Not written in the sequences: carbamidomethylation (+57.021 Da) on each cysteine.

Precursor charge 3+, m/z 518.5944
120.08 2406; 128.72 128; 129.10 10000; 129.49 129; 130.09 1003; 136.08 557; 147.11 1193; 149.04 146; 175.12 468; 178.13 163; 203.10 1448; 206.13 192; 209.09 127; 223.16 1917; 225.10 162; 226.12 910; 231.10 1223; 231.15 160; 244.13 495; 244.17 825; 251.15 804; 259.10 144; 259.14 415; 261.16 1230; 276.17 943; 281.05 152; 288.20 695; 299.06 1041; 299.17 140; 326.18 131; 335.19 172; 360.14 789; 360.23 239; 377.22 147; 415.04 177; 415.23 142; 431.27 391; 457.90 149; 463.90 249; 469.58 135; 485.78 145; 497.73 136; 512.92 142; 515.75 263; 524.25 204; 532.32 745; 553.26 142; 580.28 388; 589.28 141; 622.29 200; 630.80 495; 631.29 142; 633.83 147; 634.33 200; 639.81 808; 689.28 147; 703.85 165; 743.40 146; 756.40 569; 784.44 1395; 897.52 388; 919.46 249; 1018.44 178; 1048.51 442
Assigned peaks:
m/z 147.11: y1 +K
m/z 261.16: y2 +N
m/z 360.23: y3 +V
m/z 431.27: y4 +A
m/z 532.32: y5 +T
m/z 335.19: y6^2+ +H
m/z 756.40: y7 +S
m/z 919.46: y8 +Y
m/z 1048.51: y9 +E
m/z 589.28: y10^2+ +E
m/z 639.81: y11^2+ +T
m/z 703.85: y12^2+ +K
m/z 276.17: b2 +FK
m/z 377.22: b3 +T
m/z 129.10: y1-H2O
m/z 130.09: y1-NH3
m/z 244.13: y2-NH3
m/z 326.18: y6-H2O^2+
m/z 515.75: y9-H2O^2+
m/z 580.28: y10-H2O^2+
m/z 630.80: y11-H2O^2+
m/z 631.29: y11-NH3^2+
m/z 259.14: b2-NH3
m/z 553.26: b9-H2O^2+
m/z 512.92: precursor-NH3^3+
m/z 360.14: internal TEE
m/z 120.08: imm. F
m/z 136.08: imm. Y
Putative peptide: FKTEEYSHTAVNK
Conf.: 99%
Modified residues: none
Elemental formula: C69H104N18O23
Share of listed intensity explained: 62%
Bonds covered: 12 of 12
Protein match: Alkaline/neutral invertase CINV1 (CINV1, Q9LQF2)
Neutral mass: 1552.761 Da
Order not fixed by the main ion series: none

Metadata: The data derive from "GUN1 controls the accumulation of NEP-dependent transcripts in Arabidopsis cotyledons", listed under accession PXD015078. The sample was prepared from Arabidopsis thaliana. Sample conditions: strain: Col-0; genotype: wild type; material: seedlings (cotyledons); treatment: lincomycin; time: 6 days after sowing; extract: soluble protein fraction. Cleavage enzyme: trypsin. Note that the instrument was Q Exactive.